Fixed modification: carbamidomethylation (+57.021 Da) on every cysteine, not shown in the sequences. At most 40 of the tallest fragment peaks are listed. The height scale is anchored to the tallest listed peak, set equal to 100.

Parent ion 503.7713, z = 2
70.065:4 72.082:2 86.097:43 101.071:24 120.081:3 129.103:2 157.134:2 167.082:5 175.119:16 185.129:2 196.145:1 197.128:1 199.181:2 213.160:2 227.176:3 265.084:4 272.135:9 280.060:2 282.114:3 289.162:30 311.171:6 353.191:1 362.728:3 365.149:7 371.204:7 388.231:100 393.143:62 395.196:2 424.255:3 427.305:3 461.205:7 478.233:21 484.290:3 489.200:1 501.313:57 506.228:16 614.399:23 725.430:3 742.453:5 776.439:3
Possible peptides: {"IM[Oxidation]SASLVNR": 0.90}
PTMs: oxidation on M2
Calculated monoisotopic mass: 1005.5277 Da
Precursor mass error: +0.3 ppm
Share of listed intensity explained: 75%
Backbone bonds with an ion: 4 of 8
Fragment assignments:
70.065 4 none
72.082 2 immonium V
86.097 43 immonium L/I
101.071 24 none
120.081 3 none
129.103 2 none
157.134 2 none
167.082 5 none
175.119 16 y1
185.129 2 none
196.145 1 none
197.128 1 b2-CH4SO
199.181 2 none
213.160 2 internal-LV
227.176 3 none
265.084 4 none
272.135 9 y2-NH3
280.060 2 none
282.114 3 none
289.162 30 y2
311.171 6 none
353.191 1 none
362.728 3 none
365.149 7 none
371.204 7 y3-NH3
388.231 100 y3
393.143 62 internal-M[Oxidation]SAS
395.196 2 none
424.255 3 none
427.305 3 none
461.205 7 none
478.233 21 a5
484.290 3 y4-NH3
489.200 1 none
501.313 57 y4
506.228 16 b5
614.399 23 none
725.430 3 none
742.453 5 none
776.439 3 none

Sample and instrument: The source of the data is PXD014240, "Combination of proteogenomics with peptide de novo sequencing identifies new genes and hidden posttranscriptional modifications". Sample source (organism): Sordaria macrospora. The sample: strain: R19027 (wild type); genotype: wild type; genome: PRJNA391581; material: mycelium; time: 7 days; medium: BMM liquid medium; method: trypsin digestion, pH 8. Digestion was done with trypsin.